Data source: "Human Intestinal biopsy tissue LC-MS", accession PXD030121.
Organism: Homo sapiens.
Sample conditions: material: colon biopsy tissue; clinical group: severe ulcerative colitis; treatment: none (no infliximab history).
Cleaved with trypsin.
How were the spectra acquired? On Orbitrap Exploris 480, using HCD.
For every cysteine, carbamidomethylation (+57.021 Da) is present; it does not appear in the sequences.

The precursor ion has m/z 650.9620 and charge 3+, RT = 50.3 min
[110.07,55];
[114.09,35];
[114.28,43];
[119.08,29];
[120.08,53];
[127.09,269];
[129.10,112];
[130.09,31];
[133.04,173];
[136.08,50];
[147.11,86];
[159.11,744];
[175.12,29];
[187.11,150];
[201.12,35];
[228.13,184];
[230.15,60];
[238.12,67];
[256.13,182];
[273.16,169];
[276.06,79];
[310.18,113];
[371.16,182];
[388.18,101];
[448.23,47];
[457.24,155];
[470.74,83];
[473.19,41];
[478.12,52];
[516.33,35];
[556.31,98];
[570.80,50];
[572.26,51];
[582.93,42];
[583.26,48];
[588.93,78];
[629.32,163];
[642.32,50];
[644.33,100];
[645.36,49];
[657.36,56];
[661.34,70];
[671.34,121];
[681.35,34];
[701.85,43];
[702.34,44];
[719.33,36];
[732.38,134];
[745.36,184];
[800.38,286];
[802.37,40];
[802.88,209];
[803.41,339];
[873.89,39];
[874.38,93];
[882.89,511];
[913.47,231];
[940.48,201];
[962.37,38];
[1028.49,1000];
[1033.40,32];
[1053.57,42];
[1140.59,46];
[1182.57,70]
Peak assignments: y(1) 175.12, y(3) 448.23, y(5) 661.34, y(6) 732.38, y(8) 940.48, y(8) 2+ 470.74, y(9) 1053.57, y(10) 1140.59, y(10) 2+ 570.80, y(11) 2+ 644.33, y(12) 2+ 701.85, y(13) 2+ 745.36, y(14) 2+ 802.88, y(15) 2+ 882.89, y(15) 3+ 588.93, b(2) 187.11, y(15)-H2O 2+ 873.89, y(15)-NH3 2+ 874.38, a(2) 159.11, int CDSD 478.12, immonium H 110.07, immonium F 120.08, immonium C(cam) 133.04
Call: SVCDSDFSLHAANVLCR
Estimated confidence: firm
Not ruled out: -
Modified residues: only the fixed ones
Monoisotopic mass: 1949.8724 Da
Mass error: -4.2 ppm
Share of listed intensity explained: 39%
Bond coverage: 12 of 16
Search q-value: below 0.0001
Source protein: Scavenger receptor cysteine-rich type 1 protein M160 (CD163L1, Q9NR16)
Position in protein: 818-834
Organism: Homo sapiens